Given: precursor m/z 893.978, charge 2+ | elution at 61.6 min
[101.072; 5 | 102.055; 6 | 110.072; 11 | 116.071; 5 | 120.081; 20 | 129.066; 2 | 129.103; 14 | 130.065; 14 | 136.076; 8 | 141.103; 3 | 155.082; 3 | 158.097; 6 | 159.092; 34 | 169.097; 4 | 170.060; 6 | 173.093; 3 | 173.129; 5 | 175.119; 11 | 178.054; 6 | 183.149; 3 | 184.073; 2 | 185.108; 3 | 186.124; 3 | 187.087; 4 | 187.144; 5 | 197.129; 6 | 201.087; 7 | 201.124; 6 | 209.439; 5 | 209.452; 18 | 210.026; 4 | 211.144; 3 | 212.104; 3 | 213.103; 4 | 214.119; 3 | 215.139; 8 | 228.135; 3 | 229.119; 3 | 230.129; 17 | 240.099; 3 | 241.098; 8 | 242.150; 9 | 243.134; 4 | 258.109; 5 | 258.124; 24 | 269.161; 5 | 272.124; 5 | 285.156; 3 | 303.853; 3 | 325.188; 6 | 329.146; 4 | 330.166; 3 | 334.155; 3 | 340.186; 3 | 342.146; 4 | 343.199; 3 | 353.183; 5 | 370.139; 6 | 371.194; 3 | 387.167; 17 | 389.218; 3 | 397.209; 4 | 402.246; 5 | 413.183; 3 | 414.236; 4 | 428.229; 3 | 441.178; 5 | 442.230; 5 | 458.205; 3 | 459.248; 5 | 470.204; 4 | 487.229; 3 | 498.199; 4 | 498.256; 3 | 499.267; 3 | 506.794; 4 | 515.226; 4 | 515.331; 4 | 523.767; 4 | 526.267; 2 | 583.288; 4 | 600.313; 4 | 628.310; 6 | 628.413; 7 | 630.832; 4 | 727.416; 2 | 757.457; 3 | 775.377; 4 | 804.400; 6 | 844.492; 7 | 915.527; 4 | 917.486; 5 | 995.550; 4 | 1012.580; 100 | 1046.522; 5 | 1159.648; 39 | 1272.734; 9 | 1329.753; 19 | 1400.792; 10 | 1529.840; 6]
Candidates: {"WAEAGLFPASELLNLR": "99%"}
Chemical formula: C83H127N21O23
Calculated mass: 1785.9414 Da
Intensity explained: 62%
Bond coverage: 13 of 15
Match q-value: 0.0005
Observed mass: 1785.941 Da
Peptide ends: one end was not made by the enzyme
Order not fixed by the main ion series: W1-A2, N14-L15
Annotation:
* 175.12 = y1
* 402.25 = y3
* 515.33 = y4
* 628.41 = y5
* 757.46 = y6
* 844.49 = y7
* 915.53 = y8
* 1012.58 = y9
* 506.79 = y9²⁺
* 1159.65 = y10
* 1272.73 = y11
* 1329.75 = y12
* 1400.79 = y13
* 1529.84 = y14
* 258.12 = b2
* 387.17 = b3
* 458.21 = b4
* 515.23 = b5
* 628.31 = b6
* 775.38 = b7
* 995.55 = y9-NH3
* 230.13 = a2
* 487.23 = a5
* 600.31 = a6
* 101.07 = AG-CO internal
* 129.07 = AG internal
* 141.10 = PA-CO internal
* 169.10 = PA internal
* 173.09 = AE-CO internal
* 201.09 = AE internal
* 215.14 = EL-CO internal
* 228.14 = LN internal
* 240.10 = EAG-H2O internal
* 242.15 = AGL internal
* 243.13 = EL internal
* 258.11 = EAG internal
* 272.12 = AEA internal
* 329.15 = AEAG internal
* 330.17 = SEL internal
* 371.19 = EAGL internal
* 389.22 = AGLF internal
* 498.26 = PASEL internal
* 102.06 = Imm-E
* 120.08 = Imm-F
* 159.09 = Imm-W

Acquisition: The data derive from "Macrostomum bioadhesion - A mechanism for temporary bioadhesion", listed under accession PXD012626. Material from Macrostomum lignano was analysed. Conditions of this sample: strain: DV1; material: tail tissue; extract: deglycosylated. Digestion protease: Lys-N. Fragmentation was carried out by HCD, with Q Exactive as the instrument.